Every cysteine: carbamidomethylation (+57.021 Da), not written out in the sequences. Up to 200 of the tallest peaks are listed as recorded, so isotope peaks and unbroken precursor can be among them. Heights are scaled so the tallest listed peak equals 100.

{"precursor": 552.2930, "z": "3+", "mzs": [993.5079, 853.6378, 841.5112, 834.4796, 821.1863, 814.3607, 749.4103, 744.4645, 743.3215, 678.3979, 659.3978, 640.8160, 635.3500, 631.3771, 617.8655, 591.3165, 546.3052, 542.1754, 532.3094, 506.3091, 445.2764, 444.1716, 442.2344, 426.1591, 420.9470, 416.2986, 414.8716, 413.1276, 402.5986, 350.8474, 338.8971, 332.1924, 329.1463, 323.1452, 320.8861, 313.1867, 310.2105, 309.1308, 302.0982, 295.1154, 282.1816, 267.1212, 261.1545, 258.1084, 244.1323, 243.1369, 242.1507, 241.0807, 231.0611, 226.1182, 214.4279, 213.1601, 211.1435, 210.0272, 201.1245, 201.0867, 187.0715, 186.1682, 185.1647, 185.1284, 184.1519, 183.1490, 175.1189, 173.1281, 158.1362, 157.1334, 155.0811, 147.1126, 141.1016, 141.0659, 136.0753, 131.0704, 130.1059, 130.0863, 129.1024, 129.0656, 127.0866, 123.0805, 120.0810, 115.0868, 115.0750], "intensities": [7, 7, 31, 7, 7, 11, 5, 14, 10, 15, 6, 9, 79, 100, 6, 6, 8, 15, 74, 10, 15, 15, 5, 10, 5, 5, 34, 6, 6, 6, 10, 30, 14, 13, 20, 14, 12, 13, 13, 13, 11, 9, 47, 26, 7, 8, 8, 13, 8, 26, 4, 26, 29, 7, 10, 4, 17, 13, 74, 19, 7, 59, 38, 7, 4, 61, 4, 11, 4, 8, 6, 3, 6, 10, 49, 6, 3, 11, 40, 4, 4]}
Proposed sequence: ALQEADDAPIVSLANK
How sure: 99%
Alternative assignments: none
Modified residues: none
Theoretical neutral mass: 1653.8574 Da
Matched intensity: 42%
Observed mass: 1653.857 Da
Fragment assignments:
129.1024,y1-H2O
130.0863,y1-NH3
130.1059,y1-H2O isotope
147.1126,y1
157.1334,a2
158.1362,a2 isotope
185.1284,b2
244.1323,y2-NH3
261.1545,y2
282.1816,internal-API
302.0982,internal-ADD
310.2105,internal-PIV
313.1867,b3
329.1463,internal-QEA
332.1924,y3
442.2344,b4
444.1716,internal-QEAD
445.2764,y4
532.3094,y5
631.3771,y6
743.3215,b7
744.4645,y7
814.3607,b8
841.5112,y8

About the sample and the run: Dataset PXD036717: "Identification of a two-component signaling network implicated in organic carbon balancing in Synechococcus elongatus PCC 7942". Sample organism: Synechococcus elongatus PCC 7942 = FACHB-805. The sample: strain: PCC 7942; material: cells; genotype: sucrose export strain (CscB-SPS); extract: streptavidin-enriched biotinylated proteins; comparison: RpaA-APEX2 bait versus parent strain without fusion. Protease used: trypsin. The mass spectrometer used for acquisition was Q Exactive. Fragment m/z values are singly charged equivalents where a charge could be assigned, and as recorded otherwise.